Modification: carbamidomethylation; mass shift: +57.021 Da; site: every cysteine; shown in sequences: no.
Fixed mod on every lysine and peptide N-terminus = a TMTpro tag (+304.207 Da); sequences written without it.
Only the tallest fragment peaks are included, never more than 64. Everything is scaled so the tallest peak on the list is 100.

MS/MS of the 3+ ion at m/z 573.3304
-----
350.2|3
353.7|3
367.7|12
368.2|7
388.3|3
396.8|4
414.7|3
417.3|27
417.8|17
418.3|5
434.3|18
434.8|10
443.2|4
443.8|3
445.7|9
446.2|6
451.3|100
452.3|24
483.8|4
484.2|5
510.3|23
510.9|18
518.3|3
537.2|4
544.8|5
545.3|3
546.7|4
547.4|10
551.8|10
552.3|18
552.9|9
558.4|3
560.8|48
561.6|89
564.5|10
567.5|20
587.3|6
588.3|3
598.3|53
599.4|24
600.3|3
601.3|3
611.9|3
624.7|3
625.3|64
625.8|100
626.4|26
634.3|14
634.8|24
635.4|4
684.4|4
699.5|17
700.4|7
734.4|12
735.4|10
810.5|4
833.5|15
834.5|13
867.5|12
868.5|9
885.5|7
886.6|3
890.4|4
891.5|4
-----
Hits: {"APNFVGETFK": 0.99}
PTMs: only the fixed ones
Elemental formula: C68[13C]14H126N14[15N]4O21
Calculated mass: 1716.9696 Da
Matched intensity: 52%
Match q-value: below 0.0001
Protein: non-specific serine/threonine protein kinase (KY5_4098c, A0A291QC80)
Residues: 377-386
Species: Streptomyces formicae
Measured neutral mass: 1716.969 Da
Residues the ladder does not order: A1-N3
Interpreted peaks: 417.3 (b5++), 434.3 (y1-NH3 or y5-H2O++), 443.2 (y5++), 445.7 (b6++), 451.3 (y1), 452.3 (y1 isotope), 510.3 (b7++), 551.8 (b8-H2O++), 560.8 (b8++), 567.5 (precursor-H2O+++), 587.3 (b3), 588.3 (b3 isotope), 598.3 (y2), 599.4 (y2 isotope), 625.3 (b9-H2O++), 634.3 (b9++), 699.5 (y3), 700.4 (y3 isotope), 734.4 (b4), 810.5 (y4-H2O), 833.5 (b5), 885.5 (y5), 886.6 (y5 isotope), 890.4 (b6)

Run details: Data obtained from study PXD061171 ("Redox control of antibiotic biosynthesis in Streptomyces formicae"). The sample derives from Streptomyces formicae. Conditions of this sample: material: whole-cell biomass; medium: SFM agar; time: 5 days growth. Digested with trypsin. Precursors were fragmented using CID; instrument: Orbitrap Eclipse. Fragment masses are of low resolution, good to about 0.5 m/z.